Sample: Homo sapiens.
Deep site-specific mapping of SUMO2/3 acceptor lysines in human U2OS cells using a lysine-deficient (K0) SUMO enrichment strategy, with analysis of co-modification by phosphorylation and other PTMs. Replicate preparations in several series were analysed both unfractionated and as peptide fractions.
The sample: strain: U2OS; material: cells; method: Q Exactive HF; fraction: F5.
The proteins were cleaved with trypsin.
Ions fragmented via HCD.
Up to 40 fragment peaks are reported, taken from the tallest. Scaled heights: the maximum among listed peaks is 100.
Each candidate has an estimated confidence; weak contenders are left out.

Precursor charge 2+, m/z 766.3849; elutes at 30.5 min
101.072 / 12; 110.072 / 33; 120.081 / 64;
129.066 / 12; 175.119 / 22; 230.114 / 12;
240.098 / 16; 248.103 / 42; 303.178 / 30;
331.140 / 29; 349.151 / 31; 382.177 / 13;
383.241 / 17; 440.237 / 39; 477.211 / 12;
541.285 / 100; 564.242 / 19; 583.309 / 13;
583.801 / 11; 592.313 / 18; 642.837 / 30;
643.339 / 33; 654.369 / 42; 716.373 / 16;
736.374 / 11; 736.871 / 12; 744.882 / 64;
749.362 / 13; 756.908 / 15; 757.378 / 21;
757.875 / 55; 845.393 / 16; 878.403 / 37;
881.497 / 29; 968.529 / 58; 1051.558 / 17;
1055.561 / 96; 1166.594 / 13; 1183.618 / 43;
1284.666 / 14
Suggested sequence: (+43.01)-GFTQSSNLITHQR [99%]
Modifications: carbamylation on the N-terminus; Formula: C64H102N22O22; Monoisotopic mass: 1530.7539 Da; Error: +0.9 ppm; Share of listed intensity explained: 83%; Organism: Homo sapiens; Stretches of unproven order: N7-L8
Matched peaks:
101.072 / 12 "immonium Q"; 110.072 / 33 "immonium H"; 120.081 / 64 "immonium F";
129.066 / 12 "n/a"; 175.119 / 22 "y1"; 230.114 / 12 "int TQ";
240.098 / 16 "n/a"; 248.103 / 42 "b2"; 303.178 / 30 "y2";
331.140 / 29 "b3-H2O"; 349.151 / 31 "b3"; 382.177 / 13 "n/a";
383.241 / 17 "n/a"; 440.237 / 39 "y3"; 477.211 / 12 "b4";
541.285 / 100 "y4"; 564.242 / 19 "b5"; 583.309 / 13 "y10-H2O(2+)";
583.801 / 11 "y10-NH3(2+)"; 592.313 / 18 "y10(2+)"; 642.837 / 30 "y11(2+)";
643.339 / 33 "y11(2+) 13C"; 654.369 / 42 "y5"; 716.373 / 16 "y12(2+)";
736.374 / 11 "n/a"; 736.871 / 12 "n/a"; 744.882 / 64 "n/a";
749.362 / 13 "n/a"; 756.908 / 15 "n/a"; 757.378 / 21 "precursor-H2O(2+)";
757.875 / 55 "precursor-NH3(2+)"; 845.393 / 16 "n/a"; 878.403 / 37 "b8";
881.497 / 29 "y7"; 968.529 / 58 "y8"; 1051.558 / 17 "n/a";
1055.561 / 96 "y9"; 1166.594 / 13 "y10-NH3"; 1183.618 / 43 "y10";
1284.666 / 14 "y11"